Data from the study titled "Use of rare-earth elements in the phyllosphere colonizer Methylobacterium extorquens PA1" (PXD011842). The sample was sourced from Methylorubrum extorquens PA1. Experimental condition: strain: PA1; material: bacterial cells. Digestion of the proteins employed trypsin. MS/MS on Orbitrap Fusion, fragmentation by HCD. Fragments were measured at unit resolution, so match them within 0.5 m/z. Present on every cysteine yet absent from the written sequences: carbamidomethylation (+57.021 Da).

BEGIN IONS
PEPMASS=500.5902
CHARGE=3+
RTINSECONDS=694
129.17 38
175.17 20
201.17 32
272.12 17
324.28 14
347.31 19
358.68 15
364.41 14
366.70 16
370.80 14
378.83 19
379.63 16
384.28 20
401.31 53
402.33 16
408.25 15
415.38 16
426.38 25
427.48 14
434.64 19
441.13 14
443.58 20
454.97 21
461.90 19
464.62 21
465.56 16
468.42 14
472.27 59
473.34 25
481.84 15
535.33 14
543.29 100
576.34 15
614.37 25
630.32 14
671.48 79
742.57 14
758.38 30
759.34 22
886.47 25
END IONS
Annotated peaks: y5+ 543.29, y7+ 671.48, y4+ 472.27, y3+ 401.31, y3++ 201.17, b7+ 758.38, y4+ M+1 473.34, b9+ 886.47, y6+ 614.37, y10++ 464.62, y1+ 175.17, y3+ M+1 402.33, b8++ 415.38, b6+ 630.32, b7-H2O++ 370.80
Best hit: TSRVEGQAGAAAPER
Conf.: 0.99
Formula: C60H102N22O23
Theoretical neutral mass: 1498.7488 Da
Error: -0.0 ppm
Share of listed intensity explained: 55%
Backbone bonds with an ion: 9 of 14
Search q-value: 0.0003
Source protein: MFS transporter (BK022_14770, A0A1S1NZA9)
Location: 2-16
Neutral mass: 1498.749 Da